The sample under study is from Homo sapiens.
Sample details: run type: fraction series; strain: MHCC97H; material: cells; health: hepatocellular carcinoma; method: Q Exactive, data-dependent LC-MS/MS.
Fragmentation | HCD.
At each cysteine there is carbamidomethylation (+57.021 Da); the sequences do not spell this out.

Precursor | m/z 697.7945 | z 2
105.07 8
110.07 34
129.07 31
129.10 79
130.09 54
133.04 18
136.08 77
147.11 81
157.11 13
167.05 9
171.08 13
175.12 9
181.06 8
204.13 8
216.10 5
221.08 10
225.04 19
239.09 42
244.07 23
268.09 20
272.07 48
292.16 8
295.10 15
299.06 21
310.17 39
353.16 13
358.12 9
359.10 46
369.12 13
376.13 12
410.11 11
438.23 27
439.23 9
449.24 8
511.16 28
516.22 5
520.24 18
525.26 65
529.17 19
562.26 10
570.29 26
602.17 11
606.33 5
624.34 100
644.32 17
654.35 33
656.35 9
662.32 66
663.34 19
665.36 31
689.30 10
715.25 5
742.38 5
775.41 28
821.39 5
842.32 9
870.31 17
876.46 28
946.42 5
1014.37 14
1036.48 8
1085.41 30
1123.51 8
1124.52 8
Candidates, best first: {"(pyro)-QCSCTLHSGAYK": 0.99}
Modified residues: cyclisation to pyroglutamate on the N-terminus; Molecular formula: C57H87N17O20S2; Calculated mass: 1393.5755 Da; Protein: MICAL-like protein 2 (MICALL2, Q8IY33); Location: 217-228; Taxon: Homo sapiens; Order taken from the database: Q1-C2
Peak annotations: imm H at 110.07, int GA at 129.07, y1-18 at 129.10, y1-17 at 130.09, imm C(cam) at 133.04, imm Y at 136.08, y1 at 147.11, int SGA at 216.10, a2 at 244.07, b2 at 272.07, y2-18 at 292.16, y2 at 310.17, int HSGA at 353.16, b3 at 359.10, y4 at 438.23, y5 at 525.26, y10^2+ at 562.26, b5-18 at 602.17, y6-18 at 644.32, y6 at 662.32, b6-18 at 715.25, y7 at 775.41, b7 at 870.31, y8 at 876.46, b9 at 1014.37, y9 at 1036.48, b10 at 1085.41, y10 at 1123.51, y10 13C at 1124.52